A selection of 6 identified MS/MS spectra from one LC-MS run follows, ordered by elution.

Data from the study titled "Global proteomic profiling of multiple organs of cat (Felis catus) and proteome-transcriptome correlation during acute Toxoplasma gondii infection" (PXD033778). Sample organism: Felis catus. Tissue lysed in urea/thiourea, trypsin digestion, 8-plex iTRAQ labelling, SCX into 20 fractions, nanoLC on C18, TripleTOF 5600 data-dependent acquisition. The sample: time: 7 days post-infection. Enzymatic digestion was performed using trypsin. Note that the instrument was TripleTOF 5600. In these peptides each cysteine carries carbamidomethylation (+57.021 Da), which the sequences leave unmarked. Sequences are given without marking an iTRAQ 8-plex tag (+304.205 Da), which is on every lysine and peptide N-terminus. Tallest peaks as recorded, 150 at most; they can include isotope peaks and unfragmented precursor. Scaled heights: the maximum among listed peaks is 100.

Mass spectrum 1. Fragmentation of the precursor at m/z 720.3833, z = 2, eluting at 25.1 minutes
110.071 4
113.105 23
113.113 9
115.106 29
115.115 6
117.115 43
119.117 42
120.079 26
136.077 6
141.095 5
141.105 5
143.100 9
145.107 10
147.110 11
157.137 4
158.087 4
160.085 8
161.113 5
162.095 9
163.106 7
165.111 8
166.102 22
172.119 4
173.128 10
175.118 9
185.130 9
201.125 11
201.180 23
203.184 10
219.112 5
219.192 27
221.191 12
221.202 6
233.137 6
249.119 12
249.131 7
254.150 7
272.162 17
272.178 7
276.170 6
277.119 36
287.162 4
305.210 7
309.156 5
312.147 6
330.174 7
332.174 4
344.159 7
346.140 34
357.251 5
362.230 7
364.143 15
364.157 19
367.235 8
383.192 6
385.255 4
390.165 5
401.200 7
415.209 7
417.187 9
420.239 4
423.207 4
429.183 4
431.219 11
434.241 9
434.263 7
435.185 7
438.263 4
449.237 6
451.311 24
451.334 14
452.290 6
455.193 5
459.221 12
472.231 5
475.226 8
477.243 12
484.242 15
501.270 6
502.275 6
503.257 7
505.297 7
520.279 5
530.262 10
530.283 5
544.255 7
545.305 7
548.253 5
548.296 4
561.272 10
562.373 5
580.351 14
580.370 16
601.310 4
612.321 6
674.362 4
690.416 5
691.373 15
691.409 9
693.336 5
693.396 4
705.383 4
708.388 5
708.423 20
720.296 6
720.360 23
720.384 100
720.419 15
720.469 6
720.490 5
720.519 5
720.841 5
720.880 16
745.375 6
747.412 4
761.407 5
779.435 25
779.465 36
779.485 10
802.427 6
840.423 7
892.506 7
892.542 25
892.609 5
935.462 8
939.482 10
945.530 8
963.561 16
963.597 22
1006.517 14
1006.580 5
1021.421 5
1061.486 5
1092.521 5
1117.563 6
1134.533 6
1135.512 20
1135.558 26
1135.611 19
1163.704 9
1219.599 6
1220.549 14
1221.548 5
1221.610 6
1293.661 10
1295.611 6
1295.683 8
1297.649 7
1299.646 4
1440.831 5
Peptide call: EAGMFVPTQR
Certainty: 0.90
Intensity explained: 22% | Protein: choline-phosphate cytidylyltransferase (PCYT1B, A0ABI7YDL1)
Marked peaks: {"113.11": "tag reporter", "113.11": "tag reporter", "115.11": "tag reporter", "115.12": "tag reporter", "117.12": "tag reporter", "119.12": "tag reporter", "175.12": "y1", "305.21": "intact tag", "431.22": "y7-NH3²⁺", "434.26": "b1", "484.24": "y4-NH3", "501.27": "y4", "505.30": "b2", "720.38": "prec²⁺", "747.41": "y6", "840.42": "b5", "935.46": "y8", "939.48": "b6", "1006.52": "y9"}

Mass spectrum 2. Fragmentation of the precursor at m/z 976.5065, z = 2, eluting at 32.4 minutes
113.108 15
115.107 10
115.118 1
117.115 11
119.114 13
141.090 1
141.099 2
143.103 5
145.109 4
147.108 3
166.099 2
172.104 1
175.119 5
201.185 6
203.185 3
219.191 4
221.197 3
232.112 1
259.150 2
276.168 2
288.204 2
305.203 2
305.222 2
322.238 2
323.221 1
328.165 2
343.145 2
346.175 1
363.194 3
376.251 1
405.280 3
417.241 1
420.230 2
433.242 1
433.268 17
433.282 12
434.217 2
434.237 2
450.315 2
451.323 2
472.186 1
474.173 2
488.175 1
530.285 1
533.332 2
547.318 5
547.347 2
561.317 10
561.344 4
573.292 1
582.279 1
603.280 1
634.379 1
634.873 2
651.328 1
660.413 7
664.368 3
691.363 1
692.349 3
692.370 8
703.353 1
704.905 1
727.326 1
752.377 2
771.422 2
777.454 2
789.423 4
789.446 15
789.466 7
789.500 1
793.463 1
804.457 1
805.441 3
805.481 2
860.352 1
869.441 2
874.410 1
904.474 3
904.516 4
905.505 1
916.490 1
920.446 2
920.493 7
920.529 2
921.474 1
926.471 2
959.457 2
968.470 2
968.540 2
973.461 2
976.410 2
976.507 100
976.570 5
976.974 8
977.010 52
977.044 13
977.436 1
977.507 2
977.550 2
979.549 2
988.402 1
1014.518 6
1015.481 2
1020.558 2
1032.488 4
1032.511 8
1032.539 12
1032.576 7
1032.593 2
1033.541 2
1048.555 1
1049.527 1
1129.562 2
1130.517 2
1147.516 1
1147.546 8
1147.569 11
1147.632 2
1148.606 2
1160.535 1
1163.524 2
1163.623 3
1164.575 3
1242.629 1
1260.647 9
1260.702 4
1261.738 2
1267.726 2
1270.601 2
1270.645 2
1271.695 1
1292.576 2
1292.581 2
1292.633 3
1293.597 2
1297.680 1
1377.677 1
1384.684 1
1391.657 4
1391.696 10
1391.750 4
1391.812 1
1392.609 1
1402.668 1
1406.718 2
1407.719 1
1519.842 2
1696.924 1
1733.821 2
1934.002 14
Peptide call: QQMLDQDELLASTR
Certainty: 0.99
Intensity explained: 54% | Protein: Kinesin-like protein (KIF5C, A0ABI7XK01)
Marked peaks: {"113.11": "tag reporter", "115.11": "tag reporter", "115.12": "tag reporter", "117.12": "tag reporter", "119.11": "tag reporter", "175.12": "y1", "276.17": "y2", "346.18": "y3-NH3", "363.19": "y3", "405.28": "a1", "433.27": "b1", "434.24": "y4", "530.29": "y5-NH3", "533.33": "a2", "547.32": "y5", "660.41": "y6", "664.37": "a3", "692.37": "b3", "771.42": "y7-H2O", "789.45": "y7", "805.44": "b4", "904.47": "y8", "920.49": "b5", "976.51": "prec²⁺", "977.01": "prec²⁺ iso1", "977.51": "prec²⁺ iso2", "1014.52": "y9-H2O", "1032.54": "y9", "1033.54": "y9 iso1", "1048.56": "b6", "1129.56": "y10-H2O", "1130.52": "y10-NH3", "1147.57": "y10", "1242.63": "y11-H2O", "1260.65": "y11", "1292.63": "b8", "1391.70": "y12"}

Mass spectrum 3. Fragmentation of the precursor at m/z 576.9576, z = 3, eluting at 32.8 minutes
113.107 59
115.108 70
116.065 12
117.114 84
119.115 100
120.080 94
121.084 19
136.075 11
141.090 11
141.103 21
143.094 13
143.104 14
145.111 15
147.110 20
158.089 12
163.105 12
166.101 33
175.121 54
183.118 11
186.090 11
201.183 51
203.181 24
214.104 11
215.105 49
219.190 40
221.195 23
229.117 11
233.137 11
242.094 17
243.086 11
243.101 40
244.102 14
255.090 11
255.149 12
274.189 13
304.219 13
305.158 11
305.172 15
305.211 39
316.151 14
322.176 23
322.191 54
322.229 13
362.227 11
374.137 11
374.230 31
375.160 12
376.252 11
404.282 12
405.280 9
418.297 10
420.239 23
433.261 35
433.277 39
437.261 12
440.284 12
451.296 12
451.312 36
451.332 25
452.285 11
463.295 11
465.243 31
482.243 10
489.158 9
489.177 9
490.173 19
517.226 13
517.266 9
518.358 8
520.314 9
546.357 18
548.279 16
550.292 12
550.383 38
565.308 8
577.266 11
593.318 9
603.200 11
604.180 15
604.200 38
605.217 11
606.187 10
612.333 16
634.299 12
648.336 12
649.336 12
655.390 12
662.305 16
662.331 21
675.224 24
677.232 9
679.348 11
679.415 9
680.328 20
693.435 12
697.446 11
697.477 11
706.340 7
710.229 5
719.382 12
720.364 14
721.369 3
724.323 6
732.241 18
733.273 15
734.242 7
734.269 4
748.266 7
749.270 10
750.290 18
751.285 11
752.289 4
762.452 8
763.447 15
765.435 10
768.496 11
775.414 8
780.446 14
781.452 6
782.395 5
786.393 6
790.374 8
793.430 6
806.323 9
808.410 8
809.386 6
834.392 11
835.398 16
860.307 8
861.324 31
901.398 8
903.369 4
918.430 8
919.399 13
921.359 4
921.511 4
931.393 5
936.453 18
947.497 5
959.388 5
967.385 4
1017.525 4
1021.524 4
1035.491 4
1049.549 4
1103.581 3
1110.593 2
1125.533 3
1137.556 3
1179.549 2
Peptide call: CQSLQEELDFR
Certainty: 0.90
Intensity explained: 24% | Protein: Lamin B2 (LMNB2, A0ABI7YKX7)
Marked peaks: {"113.11": "tag reporter", "115.11": "tag reporter", "117.11": "tag reporter", "119.12": "tag reporter", "175.12": "y1", "305.16": "y2-NH3", "322.19": "y2", "465.24": "b1", "565.31": "a2", "593.32": "b2", "662.33": "b3-H2O", "679.35": "y5", "680.33": "b3", "765.44": "a4", "775.41": "b4-H2O", "790.37": "y6-H2O", "793.43": "b4", "918.43": "y7-H2O", "936.45": "y7", "1049.55": "y8"}

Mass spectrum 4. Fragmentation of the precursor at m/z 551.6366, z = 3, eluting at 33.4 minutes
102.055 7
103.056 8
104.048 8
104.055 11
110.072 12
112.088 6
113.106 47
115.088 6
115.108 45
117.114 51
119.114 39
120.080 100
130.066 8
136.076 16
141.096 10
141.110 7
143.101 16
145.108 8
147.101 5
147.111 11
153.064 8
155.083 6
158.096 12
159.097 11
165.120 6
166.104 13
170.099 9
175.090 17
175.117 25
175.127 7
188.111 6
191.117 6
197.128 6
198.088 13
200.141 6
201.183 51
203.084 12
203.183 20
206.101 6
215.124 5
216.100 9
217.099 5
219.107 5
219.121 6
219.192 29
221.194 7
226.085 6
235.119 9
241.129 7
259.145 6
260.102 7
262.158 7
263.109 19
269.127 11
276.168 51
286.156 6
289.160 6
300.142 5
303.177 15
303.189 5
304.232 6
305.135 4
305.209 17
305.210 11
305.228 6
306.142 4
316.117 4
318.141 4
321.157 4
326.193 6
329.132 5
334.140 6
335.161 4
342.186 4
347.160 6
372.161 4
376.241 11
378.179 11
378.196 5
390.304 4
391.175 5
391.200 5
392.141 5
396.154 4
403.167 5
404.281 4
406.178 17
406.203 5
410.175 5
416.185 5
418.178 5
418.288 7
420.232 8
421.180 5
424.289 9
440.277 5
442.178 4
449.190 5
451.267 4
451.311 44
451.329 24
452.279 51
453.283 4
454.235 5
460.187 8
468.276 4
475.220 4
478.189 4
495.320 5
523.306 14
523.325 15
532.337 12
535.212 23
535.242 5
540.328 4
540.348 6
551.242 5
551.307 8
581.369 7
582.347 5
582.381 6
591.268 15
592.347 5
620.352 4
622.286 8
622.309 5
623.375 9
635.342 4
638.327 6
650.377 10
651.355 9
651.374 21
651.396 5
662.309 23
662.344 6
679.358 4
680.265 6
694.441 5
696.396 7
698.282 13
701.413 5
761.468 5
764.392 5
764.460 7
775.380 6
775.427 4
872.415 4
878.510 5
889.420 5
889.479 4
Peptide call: FAQLNLAAEDTR
Certainty: 0.99
Intensity explained: 29% | Protein: Contactin 2 (CNTN2, A0ABI7YL48)
Marked peaks: {"102.06": "imm(E)", "112.09": "imm(R-NH3)", "113.11": "tag reporter", "115.11": "tag reporter", "117.11": "tag reporter", "119.11": "tag reporter", "175.12": "y1", "276.17": "y2", "305.21": "intact tag", "424.29": "a1", "452.28": "b1", "453.28": "b1 iso1", "495.32": "a2", "523.33": "b2", "591.27": "y5", "623.38": "a3", "651.37": "b3", "662.31": "y6", "764.46": "b4", "775.38": "y7", "872.42": "y8-NH3", "878.51": "b5", "889.42": "y8"}

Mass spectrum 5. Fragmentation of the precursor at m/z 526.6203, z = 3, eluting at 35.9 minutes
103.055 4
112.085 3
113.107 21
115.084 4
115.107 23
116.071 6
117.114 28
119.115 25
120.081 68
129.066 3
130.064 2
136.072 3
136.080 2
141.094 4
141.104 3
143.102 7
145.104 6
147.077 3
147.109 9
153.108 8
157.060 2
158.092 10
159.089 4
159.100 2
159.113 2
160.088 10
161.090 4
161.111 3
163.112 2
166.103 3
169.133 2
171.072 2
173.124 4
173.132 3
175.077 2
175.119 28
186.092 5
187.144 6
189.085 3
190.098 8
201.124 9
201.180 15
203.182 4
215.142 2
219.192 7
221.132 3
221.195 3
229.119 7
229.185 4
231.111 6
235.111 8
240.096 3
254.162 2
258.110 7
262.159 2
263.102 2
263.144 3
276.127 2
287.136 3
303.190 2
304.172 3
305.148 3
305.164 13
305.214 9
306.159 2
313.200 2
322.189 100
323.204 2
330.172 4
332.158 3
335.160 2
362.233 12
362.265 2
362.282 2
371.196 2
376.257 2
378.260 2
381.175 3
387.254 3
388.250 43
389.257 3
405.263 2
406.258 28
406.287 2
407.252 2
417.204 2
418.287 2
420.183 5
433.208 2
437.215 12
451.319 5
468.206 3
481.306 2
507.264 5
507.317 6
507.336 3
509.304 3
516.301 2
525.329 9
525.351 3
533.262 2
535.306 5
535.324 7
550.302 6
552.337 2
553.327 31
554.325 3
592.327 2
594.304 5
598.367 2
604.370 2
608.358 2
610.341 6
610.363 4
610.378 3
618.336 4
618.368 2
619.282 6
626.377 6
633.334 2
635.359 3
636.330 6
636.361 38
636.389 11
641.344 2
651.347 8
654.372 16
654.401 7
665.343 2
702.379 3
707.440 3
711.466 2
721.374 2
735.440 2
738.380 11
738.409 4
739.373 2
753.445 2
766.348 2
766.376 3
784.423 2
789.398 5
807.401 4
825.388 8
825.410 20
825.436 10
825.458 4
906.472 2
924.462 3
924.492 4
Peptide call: TFTVSSTLDFR
Certainty: 0.99
Intensity explained: 47% | Protein: Cell adhesion molecule 2 (CADM2, A0ABI7VX82)
Marked peaks: {"113.11": "tag reporter", "115.11": "tag reporter", "117.11": "tag reporter", "119.12": "tag reporter", "158.09": "y1-NH3", "175.12": "y1", "189.09": "internal ST", "201.12": "internal TV", "229.12": "internal LD", "263.10": "internal DF", "305.16": "y2-NH3", "305.21": "intact tag", "322.19": "y2", "378.26": "a1", "406.26": "b1", "420.18": "y3-NH3", "437.22": "y3", "533.26": "y4-NH3", "535.32": "b2-H2O", "550.30": "y4", "553.33": "b2", "554.33": "b2 iso1", "626.38": "a3", "633.33": "y5-H2O", "636.36": "b3-H2O", "651.35": "y5", "654.37": "b3", "735.44": "b4-H2O", "738.38": "y6", "753.45": "b4", "807.40": "y7-H2O", "825.41": "y7", "906.47": "y8-H2O", "924.49": "y8"}

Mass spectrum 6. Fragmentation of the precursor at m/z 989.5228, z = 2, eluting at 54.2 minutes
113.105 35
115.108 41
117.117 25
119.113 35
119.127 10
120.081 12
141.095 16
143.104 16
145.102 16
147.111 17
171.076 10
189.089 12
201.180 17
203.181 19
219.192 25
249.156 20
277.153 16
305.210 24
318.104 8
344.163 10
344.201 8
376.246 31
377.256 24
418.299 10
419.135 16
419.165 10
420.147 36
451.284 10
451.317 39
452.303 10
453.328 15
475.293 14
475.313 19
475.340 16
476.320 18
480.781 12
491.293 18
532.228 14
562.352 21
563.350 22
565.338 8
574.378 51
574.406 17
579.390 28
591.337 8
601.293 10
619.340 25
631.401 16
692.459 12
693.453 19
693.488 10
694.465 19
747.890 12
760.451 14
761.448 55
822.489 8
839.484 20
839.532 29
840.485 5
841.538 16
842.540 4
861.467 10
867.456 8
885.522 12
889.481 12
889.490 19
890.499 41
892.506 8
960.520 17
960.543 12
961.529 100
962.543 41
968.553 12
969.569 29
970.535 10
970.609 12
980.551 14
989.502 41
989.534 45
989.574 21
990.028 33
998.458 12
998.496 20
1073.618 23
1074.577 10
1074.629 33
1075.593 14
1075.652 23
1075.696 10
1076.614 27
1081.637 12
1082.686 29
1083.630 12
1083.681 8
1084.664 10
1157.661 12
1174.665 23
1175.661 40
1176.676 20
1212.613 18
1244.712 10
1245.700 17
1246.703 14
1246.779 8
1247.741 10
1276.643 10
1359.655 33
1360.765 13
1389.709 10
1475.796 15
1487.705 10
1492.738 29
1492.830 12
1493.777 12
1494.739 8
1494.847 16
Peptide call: WQFTLPMMSTLYR
Certainty: 0.90
Intensity explained: 13% | Protein: MPN domain-containing protein (PRPF8, A0ABI8AJX8)
Marked peaks: {"113.11": "tag reporter", "115.11": "tag reporter", "117.12": "tag reporter", "119.11": "tag reporter", "305.21": "intact tag", "491.29": "b1", "619.34": "b2", "867.46": "b4", "980.55": "b5", "998.50": "y8", "1212.61": "y10", "1359.66": "y11"}